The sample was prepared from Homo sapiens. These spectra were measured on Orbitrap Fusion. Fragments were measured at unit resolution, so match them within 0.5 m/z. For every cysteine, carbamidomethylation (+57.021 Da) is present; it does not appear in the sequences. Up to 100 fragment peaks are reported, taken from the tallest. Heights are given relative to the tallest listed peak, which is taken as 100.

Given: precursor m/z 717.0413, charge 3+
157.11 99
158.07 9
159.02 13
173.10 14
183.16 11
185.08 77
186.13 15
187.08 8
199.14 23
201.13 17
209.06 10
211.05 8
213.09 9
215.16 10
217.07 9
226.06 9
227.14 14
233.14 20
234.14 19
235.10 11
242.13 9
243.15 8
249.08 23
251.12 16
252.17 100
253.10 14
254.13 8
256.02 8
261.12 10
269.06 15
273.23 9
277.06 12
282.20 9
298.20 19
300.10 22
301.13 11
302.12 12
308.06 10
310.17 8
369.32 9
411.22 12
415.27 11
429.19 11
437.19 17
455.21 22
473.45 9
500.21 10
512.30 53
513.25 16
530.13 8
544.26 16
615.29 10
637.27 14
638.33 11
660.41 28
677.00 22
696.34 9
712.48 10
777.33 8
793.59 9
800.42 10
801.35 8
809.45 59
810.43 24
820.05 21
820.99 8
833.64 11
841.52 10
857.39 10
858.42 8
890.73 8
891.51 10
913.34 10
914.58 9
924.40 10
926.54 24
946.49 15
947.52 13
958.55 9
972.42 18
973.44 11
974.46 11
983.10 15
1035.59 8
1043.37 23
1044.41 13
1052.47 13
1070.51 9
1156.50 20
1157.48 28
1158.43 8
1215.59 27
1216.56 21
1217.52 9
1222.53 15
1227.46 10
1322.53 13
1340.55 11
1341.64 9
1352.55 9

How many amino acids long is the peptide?
Its length is 19 residues.

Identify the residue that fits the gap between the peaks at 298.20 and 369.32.
gap=71.12; residue=alanine (A); residue mass=71.04

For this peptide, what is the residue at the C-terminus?
K, lysine.

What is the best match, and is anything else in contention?
ALLADIEAHYQDPSLPYPK[Label:13C(6)15N(2)], probability 0.99

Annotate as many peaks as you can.
  157.11 a2
  185.08 b2
  252.17 y2
  298.20 b3
  369.32 b4
  415.27 y3
  512.30 y4
  513.25 y4 M+1
  677.00 y11^2
  712.48 y6 or y12^2
  777.33 y13^2
  809.45 y7
  810.43 y7 M+1
  833.64 y14^2
  924.40 y8
  926.54 y16^2
  983.10 y17^2
  1052.47 y9
  1215.59 y10
  1216.56 y10 M+1
  1340.55 b12
  1341.64 b12 M+1

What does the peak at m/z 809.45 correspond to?
m/z 809.45 is identified as y7, representing the last 7 residues (PSLPYPK), charge 1+.